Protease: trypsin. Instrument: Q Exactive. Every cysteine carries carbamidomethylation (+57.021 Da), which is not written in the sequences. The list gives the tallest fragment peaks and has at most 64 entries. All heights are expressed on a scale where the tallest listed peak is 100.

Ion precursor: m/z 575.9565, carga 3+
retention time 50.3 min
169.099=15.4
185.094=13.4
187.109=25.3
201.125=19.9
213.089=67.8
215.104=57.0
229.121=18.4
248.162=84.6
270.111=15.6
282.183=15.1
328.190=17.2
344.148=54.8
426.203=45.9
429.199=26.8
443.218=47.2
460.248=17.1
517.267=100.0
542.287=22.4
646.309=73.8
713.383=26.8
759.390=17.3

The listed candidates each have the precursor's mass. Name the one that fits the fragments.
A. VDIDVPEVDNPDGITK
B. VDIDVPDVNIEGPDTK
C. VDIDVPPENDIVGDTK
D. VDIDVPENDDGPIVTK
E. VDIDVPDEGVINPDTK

B, sequence VDIDVPDVNIEGPDTK. Tally of matched b and y ions: 5 for A, 9 for B, 5 for C, 5 for D and 6 for E.

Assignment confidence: 99%
Fragment matches: 185.09: int. PD-CO, 187.11: a2, 201.13: int. DI-CO, 213.09: int. PD, 215.10: b2, 229.12: int. DI, 248.16: y2, 270.11: int. GPD, 328.19: b3, 344.15: int. DID, 426.20: int. PDVN, 443.22: b4, 460.25: y4, 517.27: y5, 542.29: b5, 646.31: y6, 759.39: y7